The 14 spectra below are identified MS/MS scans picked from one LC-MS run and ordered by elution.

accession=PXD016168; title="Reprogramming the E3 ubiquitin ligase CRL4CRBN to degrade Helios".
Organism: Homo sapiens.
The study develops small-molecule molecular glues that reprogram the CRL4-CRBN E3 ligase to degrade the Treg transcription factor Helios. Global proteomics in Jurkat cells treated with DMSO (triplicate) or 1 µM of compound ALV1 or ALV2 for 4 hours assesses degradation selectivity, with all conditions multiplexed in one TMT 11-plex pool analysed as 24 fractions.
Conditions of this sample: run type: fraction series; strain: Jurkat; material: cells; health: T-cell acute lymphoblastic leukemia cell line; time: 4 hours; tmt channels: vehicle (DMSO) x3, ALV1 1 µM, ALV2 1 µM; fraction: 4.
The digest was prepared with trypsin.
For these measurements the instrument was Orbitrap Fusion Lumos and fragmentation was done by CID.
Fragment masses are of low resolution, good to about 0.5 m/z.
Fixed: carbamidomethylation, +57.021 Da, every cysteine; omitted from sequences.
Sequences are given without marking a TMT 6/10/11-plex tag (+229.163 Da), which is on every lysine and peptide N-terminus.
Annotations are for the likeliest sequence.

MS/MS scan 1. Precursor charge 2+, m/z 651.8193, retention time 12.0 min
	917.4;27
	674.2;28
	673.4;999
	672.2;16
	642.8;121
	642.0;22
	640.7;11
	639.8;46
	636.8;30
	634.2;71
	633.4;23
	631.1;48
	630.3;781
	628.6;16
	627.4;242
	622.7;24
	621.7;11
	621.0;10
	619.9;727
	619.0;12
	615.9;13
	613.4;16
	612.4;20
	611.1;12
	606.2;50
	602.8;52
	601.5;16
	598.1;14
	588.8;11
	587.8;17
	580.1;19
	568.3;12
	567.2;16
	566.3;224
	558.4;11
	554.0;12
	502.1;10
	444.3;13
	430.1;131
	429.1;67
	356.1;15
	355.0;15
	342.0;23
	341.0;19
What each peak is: 630.3: y_5; 430.1: y_7++; 673.4: b_4; 917.4: b_6; 642.8: precursor-H2O++; 674.2: b_4 isotope
Proposed sequence: DVNDPM[Oxidation]PNR, 90%
Elemental formula: C50[13C]4H88N15[15N]O19S
Precursor error: +0.3 ppm

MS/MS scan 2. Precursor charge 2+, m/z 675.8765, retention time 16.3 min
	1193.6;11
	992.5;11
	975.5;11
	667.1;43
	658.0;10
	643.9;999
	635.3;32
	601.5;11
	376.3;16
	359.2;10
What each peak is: 376.3: y_1; 992.5: y_7; 667.1: precursor-H2O++
Proposed sequence: ENQGVMSK, 85%
Elemental formula: C51[13C]8H101N13[15N]2O18S
Precursor error: +0.4 ppm

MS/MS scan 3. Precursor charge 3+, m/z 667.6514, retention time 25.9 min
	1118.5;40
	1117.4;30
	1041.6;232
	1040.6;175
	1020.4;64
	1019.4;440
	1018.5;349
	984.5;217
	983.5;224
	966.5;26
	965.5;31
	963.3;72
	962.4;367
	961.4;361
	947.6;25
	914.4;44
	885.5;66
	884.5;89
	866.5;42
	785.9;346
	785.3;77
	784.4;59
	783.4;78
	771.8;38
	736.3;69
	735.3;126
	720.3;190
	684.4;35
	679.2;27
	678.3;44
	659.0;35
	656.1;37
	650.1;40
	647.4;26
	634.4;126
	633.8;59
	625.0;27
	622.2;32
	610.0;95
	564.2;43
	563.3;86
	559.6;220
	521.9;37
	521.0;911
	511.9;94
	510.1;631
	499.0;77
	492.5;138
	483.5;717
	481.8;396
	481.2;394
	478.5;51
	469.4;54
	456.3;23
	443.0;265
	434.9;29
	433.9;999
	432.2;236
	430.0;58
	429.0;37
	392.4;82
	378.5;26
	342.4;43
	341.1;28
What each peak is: 432.2: y_3; 563.3: y_4; 678.3: y_5; 735.3: y_6; 961.4: y_8; 481.2: y_8++; 1018.5: y_9; 510.1: y_9++; 1117.4: y_10; 559.6: y_10++; 610.0: y_11++; 684.4: b_4; 783.4: b_5; 392.4: b_5++; 884.5: b_6; 443.0: b_6++; 983.5: b_7; 492.5: b_7++; 1040.6: b_8; 521.0: b_8++; 633.8: b_10++; 720.3: b_12++; 866.5: b_6-H2O; 965.5: b_7-H2O; 511.9: b_8-H2O++; 736.3: y_6 isotope
Proposed sequence: HSTEVTVGPEGDMPCR, 99%
Elemental formula: C79[13C]4H134N23[15N]O29S2
Precursor error: +1.5 ppm

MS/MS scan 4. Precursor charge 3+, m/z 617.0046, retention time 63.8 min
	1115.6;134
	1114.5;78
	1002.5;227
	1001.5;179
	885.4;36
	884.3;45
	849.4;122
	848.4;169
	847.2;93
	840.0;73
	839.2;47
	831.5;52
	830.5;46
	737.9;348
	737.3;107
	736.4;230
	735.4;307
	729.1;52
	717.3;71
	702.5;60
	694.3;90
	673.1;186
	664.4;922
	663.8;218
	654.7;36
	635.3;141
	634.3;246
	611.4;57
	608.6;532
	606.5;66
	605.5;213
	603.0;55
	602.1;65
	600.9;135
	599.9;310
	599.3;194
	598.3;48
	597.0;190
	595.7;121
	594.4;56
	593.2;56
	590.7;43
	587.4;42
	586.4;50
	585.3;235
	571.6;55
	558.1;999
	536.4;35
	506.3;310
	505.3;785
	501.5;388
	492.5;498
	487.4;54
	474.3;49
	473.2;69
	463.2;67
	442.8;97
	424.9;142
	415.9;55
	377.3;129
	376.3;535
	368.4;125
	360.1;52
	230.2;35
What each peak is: 376.3: y_1; 505.3: y_2; 634.3: y_3; 735.4: y_4; 368.4: y_4++; 848.4: y_5; 424.9: y_5++; 1001.5: b_7; 501.5: b_7++; 1114.5: b_8; 558.1: b_8++; 608.6: b_9++; 673.1: b_10++; 717.3: y_4-H2O; 830.5: y_5-H2O; 831.5: y_5-NH3; 442.8: b_6-H2O++; 492.5: b_7-H2O++; 599.3: b_9-H2O++; 663.8: b_10-H2O++; 377.3: y_1 isotope; 506.3: y_2 isotope
Proposed sequence: DNLNESVITEEK, 99%
Elemental formula: C73[13C]8H135N17[15N]2O29
Precursor error: +2.0 ppm

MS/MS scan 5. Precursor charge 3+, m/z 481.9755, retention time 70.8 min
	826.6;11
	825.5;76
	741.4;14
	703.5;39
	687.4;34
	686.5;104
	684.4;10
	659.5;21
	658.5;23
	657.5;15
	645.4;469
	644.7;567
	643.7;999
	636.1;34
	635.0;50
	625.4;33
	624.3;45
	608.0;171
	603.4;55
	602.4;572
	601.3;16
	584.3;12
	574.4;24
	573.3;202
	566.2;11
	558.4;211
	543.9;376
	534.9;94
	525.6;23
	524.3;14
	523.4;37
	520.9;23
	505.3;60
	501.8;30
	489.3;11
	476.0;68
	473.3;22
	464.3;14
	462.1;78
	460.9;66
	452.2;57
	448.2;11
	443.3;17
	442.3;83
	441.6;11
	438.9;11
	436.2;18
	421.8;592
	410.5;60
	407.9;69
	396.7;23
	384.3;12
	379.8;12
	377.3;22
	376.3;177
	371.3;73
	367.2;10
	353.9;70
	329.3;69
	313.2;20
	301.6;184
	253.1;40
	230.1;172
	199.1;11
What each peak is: 376.3: y_1; 505.3: y_2; 602.4: y_3; 301.6: y_3++; 501.8: y_6++; 558.4: y_7++; 329.3: b_1; 442.3: b_2; 573.3: b_3; 686.5: b_4; 421.8: b_5++; 534.9: b_7++; 825.5: b_5-NH3; 377.3: y_1 isotope; 443.3: b_2 isotope; 574.4: b_3 isotope; 603.4: y_3 isotope; 687.4: b_4 isotope; 826.6: b_5-NH3 isotope
Proposed sequence: VLMLRPEK, 99%
Elemental formula: C60[13C]8H120N14[15N]2O15S
Precursor error: -0.1 ppm

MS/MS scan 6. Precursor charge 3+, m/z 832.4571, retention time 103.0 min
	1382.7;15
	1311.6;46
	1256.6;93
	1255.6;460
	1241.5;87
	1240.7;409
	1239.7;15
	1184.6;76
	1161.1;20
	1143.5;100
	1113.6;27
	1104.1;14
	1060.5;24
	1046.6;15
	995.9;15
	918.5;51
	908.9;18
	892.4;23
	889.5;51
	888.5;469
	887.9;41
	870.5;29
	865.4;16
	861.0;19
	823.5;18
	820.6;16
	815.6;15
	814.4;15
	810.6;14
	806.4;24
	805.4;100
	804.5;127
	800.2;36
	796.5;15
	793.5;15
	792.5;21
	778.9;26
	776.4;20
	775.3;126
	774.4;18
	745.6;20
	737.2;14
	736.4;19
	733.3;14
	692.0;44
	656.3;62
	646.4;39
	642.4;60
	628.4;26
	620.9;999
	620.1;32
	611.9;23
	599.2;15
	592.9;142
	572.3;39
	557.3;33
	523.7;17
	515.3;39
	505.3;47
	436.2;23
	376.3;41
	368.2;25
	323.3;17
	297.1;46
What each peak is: 376.3: y_1; 642.4: y_3; 805.4: y_4; 918.5: y_5; 1143.5: y_7; 572.3: y_7++; 1240.7: y_8; 620.9: y_8++; 1311.6: y_9; 656.3: y_9++; 1382.7: y_10; 692.0: y_10++; 804.5: y_12++; 646.4: b_4; 775.3: b_5; 888.5: b_6; 1113.6: b_8; 1184.6: b_9; 592.9: b_9++; 1255.6: b_10; 1060.5: b_17++; 515.3: b_3-H2O; 870.5: b_6-H2O; 776.4: b_5 isotope; 806.4: y_4 isotope; 889.5: b_6 isotope; 1241.5: y_8 isotope; 1256.6: b_10 isotope
Proposed sequence: SESLELPQAAPPQIYHEK, 99%
Elemental formula: C107[13C]8H181N25[15N]2O34
Precursor error: +0.9 ppm

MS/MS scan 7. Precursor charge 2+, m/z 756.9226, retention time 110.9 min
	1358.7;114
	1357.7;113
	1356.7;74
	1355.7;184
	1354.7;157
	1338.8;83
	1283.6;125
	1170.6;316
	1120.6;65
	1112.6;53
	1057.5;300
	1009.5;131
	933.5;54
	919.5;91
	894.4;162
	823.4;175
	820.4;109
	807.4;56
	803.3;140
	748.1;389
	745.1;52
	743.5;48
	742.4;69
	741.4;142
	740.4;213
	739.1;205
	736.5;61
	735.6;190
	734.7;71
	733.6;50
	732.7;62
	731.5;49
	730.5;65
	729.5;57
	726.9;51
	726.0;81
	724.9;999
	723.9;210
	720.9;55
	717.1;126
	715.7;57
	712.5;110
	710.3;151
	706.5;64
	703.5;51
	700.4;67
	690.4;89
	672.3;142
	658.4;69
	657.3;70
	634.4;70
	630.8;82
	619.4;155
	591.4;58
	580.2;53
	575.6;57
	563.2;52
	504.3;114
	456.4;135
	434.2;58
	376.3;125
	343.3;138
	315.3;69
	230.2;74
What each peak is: 807.4: y_7; 894.4: y_8; 1057.5: y_9; 1170.6: y_10; 343.3: b_1; 456.4: b_2; 619.4: b_3; 706.5: b_4; 820.4: b_5; 919.5: b_6; 1120.6: b_8; 1338.8: b_10; 376.3: y_3-NH3; 315.3: a_1; 591.4: a_3; 748.1: precursor-H2O++
Proposed sequence: LLYSNVSNFAR, 99%
Elemental formula: C66[13C]4H110N17[15N]O19
Precursor error: +0.5 ppm

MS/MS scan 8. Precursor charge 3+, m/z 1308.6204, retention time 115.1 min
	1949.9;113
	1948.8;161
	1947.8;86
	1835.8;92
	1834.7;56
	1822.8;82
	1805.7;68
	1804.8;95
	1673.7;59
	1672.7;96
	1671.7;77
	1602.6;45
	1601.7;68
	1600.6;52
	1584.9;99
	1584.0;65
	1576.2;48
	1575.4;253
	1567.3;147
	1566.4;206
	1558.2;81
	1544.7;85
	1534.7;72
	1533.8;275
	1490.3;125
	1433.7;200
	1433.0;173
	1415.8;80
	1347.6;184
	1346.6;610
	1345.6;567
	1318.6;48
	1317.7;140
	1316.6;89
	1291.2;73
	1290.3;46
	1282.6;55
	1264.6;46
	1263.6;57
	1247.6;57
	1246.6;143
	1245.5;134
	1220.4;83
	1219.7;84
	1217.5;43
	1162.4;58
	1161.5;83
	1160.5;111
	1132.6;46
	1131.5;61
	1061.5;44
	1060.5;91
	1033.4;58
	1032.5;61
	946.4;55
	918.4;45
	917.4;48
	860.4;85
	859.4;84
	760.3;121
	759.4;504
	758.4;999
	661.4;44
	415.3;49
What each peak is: 661.4: y_5; 758.4: y_6; 859.4: y_7; 946.4: y_8; 1060.5: y_9; 1131.5: y_10; 1245.5: y_11; 1316.6: y_12; 1415.8: y_13; 1290.3: y_25++; 415.3: b_2; 917.4: b_7; 1032.5: b_8; 1160.5: b_10; 1217.5: b_11; 1345.6: b_12; 1600.6: b_15; 1834.7: b_17; 1947.8: b_18; 1219.7: b_23++; 1433.0: b_28++; 1317.7: a_12; 759.4: y_6 isotope; 1161.5: b_10 isotope
Proposed sequence: GQPGNAYDGAGQPSAAYLSMSQGAVANANSTPPPYER, 99%
Elemental formula: C165[13C]4H256N47[15N]O58S
Precursor error: +0.3 ppm

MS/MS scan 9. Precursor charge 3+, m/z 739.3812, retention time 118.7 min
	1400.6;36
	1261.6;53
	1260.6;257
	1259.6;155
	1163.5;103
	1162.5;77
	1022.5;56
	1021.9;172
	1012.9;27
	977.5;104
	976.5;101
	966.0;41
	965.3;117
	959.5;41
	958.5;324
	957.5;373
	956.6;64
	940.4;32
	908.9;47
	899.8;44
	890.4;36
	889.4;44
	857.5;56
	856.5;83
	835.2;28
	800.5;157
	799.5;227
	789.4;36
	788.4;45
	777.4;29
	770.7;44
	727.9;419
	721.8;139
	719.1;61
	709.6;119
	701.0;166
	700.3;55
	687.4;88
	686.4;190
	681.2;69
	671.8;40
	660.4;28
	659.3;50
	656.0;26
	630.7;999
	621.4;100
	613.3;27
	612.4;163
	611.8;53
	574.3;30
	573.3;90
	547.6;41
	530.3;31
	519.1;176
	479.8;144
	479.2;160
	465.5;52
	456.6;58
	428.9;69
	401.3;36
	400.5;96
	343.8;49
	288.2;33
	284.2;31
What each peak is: 288.2: y_2; 530.3: y_4; 659.3: y_5; 788.4: y_6; 889.4: y_7; 976.5: y_8; 1162.5: y_10; 1259.6: y_11; 630.7: y_11++; 709.6: y_13++; 573.3: b_3; 686.4: b_4; 799.5: b_5; 400.5: b_5++; 856.5: b_6; 957.5: b_7; 479.2: b_7++; 965.3: b_16++; 1021.9: b_17++; 671.8: y_12-H2O++; 1400.6: y_13-NH3; 940.4: b_7-NH3; 611.8: b_10-H2O++; 574.3: b_3 isotope; 660.4: y_5 isotope; 687.4: b_4 isotope; 857.5: b_6 isotope
Proposed sequence: DNNLLGTPGESTEEELLR, 99%
Elemental formula: C90[13C]4H155N24[15N]O36
Precursor error: +2.1 ppm

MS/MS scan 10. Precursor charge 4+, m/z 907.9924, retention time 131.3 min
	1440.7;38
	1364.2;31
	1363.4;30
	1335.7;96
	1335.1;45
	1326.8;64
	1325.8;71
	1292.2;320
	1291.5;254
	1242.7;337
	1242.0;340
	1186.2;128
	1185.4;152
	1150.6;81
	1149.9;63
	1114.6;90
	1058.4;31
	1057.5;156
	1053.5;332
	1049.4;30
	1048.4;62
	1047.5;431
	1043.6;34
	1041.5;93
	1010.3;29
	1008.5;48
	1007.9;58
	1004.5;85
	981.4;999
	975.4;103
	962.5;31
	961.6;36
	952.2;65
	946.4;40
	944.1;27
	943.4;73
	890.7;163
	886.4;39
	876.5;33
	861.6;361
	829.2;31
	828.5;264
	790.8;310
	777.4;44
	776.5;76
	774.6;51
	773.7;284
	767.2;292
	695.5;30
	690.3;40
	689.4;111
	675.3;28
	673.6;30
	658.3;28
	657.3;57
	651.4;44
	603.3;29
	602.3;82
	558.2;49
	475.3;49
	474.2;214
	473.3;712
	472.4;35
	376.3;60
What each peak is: 376.3: y_1; 473.3: y_2; 602.3: y_3; 689.4: y_4; 776.5: y_5; 961.6: y_7; 1440.7: y_26++; 773.7: b_13++; 1149.9: b_20++; 1185.4: b_21++; 1242.0: b_22++; 1291.5: b_23++; 1363.4: b_25++; 1242.7: y_10-H2O; 1043.6: b_8-H2O; 1057.5: b_18++ or y_29+++; 474.2: y_2 isotope; 603.3: y_3 isotope; 690.3: y_4 isotope; 777.4: y_5 isotope
Proposed sequence: ETSTTALQASVARPELEVNAAIVSGQSSEPK, 99%
Elemental formula: C149[13C]8H264N40[15N]2O55
Precursor error: +1.2 ppm

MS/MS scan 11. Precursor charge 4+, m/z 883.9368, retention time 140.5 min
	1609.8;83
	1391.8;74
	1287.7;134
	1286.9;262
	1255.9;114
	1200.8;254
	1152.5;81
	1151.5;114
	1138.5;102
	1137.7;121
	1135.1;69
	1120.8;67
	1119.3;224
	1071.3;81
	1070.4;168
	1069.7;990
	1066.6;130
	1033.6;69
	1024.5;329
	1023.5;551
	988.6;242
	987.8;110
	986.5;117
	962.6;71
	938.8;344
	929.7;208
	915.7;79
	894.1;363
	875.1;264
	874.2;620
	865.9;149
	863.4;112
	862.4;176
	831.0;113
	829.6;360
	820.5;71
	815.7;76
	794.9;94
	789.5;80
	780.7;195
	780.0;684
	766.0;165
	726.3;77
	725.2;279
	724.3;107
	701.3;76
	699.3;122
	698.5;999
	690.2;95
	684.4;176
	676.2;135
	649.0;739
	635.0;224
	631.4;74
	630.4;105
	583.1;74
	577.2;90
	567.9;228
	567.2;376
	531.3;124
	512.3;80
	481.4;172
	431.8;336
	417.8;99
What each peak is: 577.2: y_4; 676.2: y_5; 789.5: y_6; 1023.5: y_8; 512.3: y_8++; 1151.5: y_9; 690.2: y_11++; 874.2: y_15++; 583.1: y_15+++; 938.8: y_16++; 1069.7: y_18++; 1119.3: y_19++; 1200.8: y_20++; 1286.9: y_22++; 725.2: b_4; 862.4: b_5; 431.8: b_5++; 481.4: b_6++; 567.2: b_8++; 649.0: b_9++; 698.5: b_10++; 780.0: b_11++; 829.6: b_12++; 894.1: b_13++; 1135.1: b_18++; 1255.9: b_20++; 915.7: b_22+++; 986.5: b_24+++; 929.7: y_16-H2O++; 726.3: b_4 isotope; 863.4: b_5 isotope; 1024.5: y_8 isotope; 1152.5: y_9 isotope
Proposed sequence: NSMYHVGDYVYVEPAEANLQPHIVCIER, 99%
Elemental formula: C154[13C]4H239N40[15N]O47S2
Precursor error: +1.8 ppm

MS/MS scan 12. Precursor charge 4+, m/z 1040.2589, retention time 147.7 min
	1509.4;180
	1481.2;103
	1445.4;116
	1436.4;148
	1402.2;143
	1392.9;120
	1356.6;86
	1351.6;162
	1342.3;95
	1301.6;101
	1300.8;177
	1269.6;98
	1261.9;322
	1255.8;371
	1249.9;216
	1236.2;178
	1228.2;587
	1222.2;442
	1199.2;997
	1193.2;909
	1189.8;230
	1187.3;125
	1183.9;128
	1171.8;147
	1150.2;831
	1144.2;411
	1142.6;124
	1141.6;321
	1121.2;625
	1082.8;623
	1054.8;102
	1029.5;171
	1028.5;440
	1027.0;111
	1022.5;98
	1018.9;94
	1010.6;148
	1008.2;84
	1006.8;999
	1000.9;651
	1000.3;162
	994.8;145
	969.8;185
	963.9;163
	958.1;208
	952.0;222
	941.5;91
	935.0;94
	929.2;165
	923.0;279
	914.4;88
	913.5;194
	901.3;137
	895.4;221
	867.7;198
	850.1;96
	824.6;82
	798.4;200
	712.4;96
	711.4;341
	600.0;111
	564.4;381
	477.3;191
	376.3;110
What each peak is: 376.3: y_1; 477.3: y_2; 564.4: y_3; 711.4: y_4; 798.4: y_5; 913.5: y_6; 1028.5: y_7; 1141.6: y_8; 1269.6: y_9; 1356.6: y_10; 600.0: b_8++; 850.1: b_12++; 1054.8: b_16++; 1171.8: b_18++; 1236.2: b_19++; 824.6: b_19+++; 1300.8: b_20++; 867.7: b_20+++; 901.3: b_21+++; 935.0: b_22+++; 1445.4: b_23++; 1509.4: b_24++; 1006.8: b_24+++; 1082.8: b_26+++; 1121.2: b_27+++; 1150.2: b_28+++; 1199.2: b_29+++; 1228.2: b_30+++; 1261.9: b_31+++; 1342.3: b_21-H2O++; 1392.9: b_22-H2O++; 1436.4: b_23-H2O++; 914.4: y_6 isotope; 1029.5: y_7 isotope; 1142.6: y_8 isotope
Proposed sequence: NQIHLFSEPQFQGHSQSFEETTSQIDDSFSTK, 99%
Elemental formula: C177[13C]8H275N45[15N]2O62
Precursor error: +1.1 ppm

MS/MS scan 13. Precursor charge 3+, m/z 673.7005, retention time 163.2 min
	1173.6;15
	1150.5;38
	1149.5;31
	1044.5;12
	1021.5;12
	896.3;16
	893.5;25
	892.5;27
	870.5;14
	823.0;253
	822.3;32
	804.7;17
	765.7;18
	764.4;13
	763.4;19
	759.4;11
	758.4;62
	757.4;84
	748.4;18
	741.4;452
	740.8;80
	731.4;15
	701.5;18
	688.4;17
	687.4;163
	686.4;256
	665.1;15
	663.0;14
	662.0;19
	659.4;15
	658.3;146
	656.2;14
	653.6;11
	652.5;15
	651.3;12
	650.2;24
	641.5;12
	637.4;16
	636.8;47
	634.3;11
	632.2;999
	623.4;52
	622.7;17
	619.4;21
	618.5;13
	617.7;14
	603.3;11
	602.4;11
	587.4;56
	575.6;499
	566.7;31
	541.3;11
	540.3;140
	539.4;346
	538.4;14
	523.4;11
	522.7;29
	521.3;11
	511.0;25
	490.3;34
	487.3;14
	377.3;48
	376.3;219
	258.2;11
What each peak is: 376.3: y_1; 539.4: y_2; 686.4: y_3; 757.4: y_4; 892.5: b_5; 511.0: b_6++; 1149.5: b_7; 575.6: b_7++; 632.2: b_8++; 658.3: b_9-H2O++; 740.8: b_10++ or y_10-H2O++; 377.3: y_1 isotope; 540.3: y_2 isotope
Proposed sequence: QYELEQELAFYK, 99%
Elemental formula: C89[13C]8H145N17[15N]2O27
Precursor error: +1.5 ppm

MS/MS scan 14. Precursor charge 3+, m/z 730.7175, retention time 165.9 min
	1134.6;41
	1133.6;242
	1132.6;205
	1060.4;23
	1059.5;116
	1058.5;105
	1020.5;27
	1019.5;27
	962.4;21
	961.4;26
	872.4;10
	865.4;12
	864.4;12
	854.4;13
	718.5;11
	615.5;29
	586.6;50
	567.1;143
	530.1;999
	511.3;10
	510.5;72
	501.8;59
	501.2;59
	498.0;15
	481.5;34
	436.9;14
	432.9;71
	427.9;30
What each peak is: 864.4: y_8; 432.9: y_8++; 961.4: y_9; 481.5: y_9++; 1058.5: y_10; 530.1: y_10++; 586.6: y_11++; 872.4: b_6; 1019.5: b_7; 1132.6: b_8; 567.1: b_8++; 615.5: b_9++
Proposed sequence: SAPWNSFLPPPPPM[Oxidation]PGPR, 90%
Elemental formula: C100[13C]4H153N24[15N]O25S
Precursor error: +0.5 ppm